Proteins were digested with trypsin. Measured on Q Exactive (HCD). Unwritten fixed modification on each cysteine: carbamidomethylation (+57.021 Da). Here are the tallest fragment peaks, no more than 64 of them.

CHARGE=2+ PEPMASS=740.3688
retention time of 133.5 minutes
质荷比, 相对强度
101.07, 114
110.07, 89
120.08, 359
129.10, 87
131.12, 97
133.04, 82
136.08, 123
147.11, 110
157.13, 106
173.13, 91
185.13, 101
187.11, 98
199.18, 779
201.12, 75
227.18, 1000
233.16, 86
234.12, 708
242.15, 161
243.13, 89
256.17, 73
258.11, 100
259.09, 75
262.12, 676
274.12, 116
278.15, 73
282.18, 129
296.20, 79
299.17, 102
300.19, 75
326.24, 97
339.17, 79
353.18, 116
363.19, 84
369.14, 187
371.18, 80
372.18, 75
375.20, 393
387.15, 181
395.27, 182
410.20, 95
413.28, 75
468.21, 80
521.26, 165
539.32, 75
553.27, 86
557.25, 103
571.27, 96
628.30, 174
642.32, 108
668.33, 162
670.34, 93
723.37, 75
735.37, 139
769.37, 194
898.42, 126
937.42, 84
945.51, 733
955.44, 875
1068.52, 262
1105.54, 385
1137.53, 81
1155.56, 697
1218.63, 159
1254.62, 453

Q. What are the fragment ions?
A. y8 at 945.51, a2 at 234.12, b2 at 262.12, b3 at 375.20, y9 at 1105.54, Imm-F at 120.08, y10 at 1218.63, y6 at 735.37, Imm-Q at 101.07, y1 at 147.11, y1-18 at 129.10, y9(2+) at 553.27, Imm-C(cam) at 133.04, internal PITQV at 539.32, y2 at 278.15

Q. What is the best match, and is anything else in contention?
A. NFICPITQVEMK [0.99]

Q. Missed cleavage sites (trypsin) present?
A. No missed sites.

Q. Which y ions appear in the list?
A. y1, y2, y6, y8, y9 and y10.